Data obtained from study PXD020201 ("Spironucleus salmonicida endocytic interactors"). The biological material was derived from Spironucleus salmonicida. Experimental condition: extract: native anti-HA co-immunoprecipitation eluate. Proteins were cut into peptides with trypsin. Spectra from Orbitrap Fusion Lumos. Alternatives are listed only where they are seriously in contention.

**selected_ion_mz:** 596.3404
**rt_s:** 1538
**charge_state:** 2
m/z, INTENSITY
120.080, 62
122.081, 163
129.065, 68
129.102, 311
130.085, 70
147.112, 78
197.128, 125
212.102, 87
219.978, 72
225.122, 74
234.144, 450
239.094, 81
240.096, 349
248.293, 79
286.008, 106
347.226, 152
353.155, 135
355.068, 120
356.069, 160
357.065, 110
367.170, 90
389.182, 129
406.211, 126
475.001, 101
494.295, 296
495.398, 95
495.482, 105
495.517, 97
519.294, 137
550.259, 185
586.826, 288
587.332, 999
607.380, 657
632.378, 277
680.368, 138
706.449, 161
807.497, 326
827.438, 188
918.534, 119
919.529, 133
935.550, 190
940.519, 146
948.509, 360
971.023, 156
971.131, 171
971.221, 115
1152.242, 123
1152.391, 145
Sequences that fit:
- QQQTVLFISK, probability 99%
Mods: none
Chemical formula: C54H90N14O16
Precursor error: +0.3 ppm
Bond coverage: 8 of 9
From protein: Protein phosphatase 2A regulatory subunit (SS50377_16825, V6LIC3)
Protein positions: 49-58
Organism: Spironucleus salmonicida
Measured neutral mass: 1190.666 Da
Order not fixed by the main ion series: none
Explained peaks:
  587.332 precursor-H2O²⁺
  607.380 y5
  234.144 y2
  240.096 b2-NH3
  807.497 y7
  129.102 y1-H2O
  494.295 y4
  935.550 y8
  827.438 b7-H2O
  706.449 y6
  347.226 y3
  940.519 b8-H2O
  680.368 b6-H2O
  918.534 y8-NH3
  367.170 b3-H2O
  147.112 y1
  130.085 y1-NH3
  120.080 F immonium